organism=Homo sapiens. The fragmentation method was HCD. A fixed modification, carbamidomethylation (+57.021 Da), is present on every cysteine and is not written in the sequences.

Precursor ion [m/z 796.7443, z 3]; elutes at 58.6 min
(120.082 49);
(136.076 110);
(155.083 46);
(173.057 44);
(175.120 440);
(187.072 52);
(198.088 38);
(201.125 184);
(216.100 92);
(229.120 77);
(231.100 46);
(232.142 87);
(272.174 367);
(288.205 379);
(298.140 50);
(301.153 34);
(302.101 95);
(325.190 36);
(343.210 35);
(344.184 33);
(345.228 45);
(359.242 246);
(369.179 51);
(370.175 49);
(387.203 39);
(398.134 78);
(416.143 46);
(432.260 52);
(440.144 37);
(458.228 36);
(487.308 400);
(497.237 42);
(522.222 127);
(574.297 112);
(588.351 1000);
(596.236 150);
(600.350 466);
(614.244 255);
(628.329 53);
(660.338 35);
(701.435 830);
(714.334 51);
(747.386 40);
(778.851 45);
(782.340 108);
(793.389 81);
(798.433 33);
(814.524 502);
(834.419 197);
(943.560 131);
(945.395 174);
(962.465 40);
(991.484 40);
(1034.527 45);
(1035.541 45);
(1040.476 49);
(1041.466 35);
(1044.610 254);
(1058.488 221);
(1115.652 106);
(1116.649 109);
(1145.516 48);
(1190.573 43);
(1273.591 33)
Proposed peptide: DGEGGPTPAYLSQATELITQALR - 0.99
Modifications: none | Intensity explained: 72% | Bonds covered: 18 of 22 | Neutral mass: 2387.211 Da | Stretches of unproven order: D1-G2, P6-T7, P8-A9
Labelled peaks: 175.120 = y1, 288.205 = y2, 359.242 = y3, 487.308 = y4, 588.351 = y5, 701.435 = y6, 814.524 = y7, 943.560 = y8, 1044.610 = y9, 1115.652 = y10, 173.057 = b2, 302.101 = b3, 416.143 = b5, 614.244 = b7, 782.340 = b9, 945.395 = b10, 1058.488 = b11, 1145.516 = b12, 1273.591 = b13, 1035.541 = y20-17^2, 398.134 = b5-18, 596.236 = b7-18, 1040.476 = b11-18, 155.083 = int. GP, 187.072 = int. GE, 198.088 = int. SQ-18, 201.125 = int. LS, 216.100 = int. SQ, 231.100 = int. TE, 301.153 = int. QAT, 344.184 = int. TEL, 660.338 = int. PAYLSQ, 136.076 = imm(Y), 1116.649 = y10 13C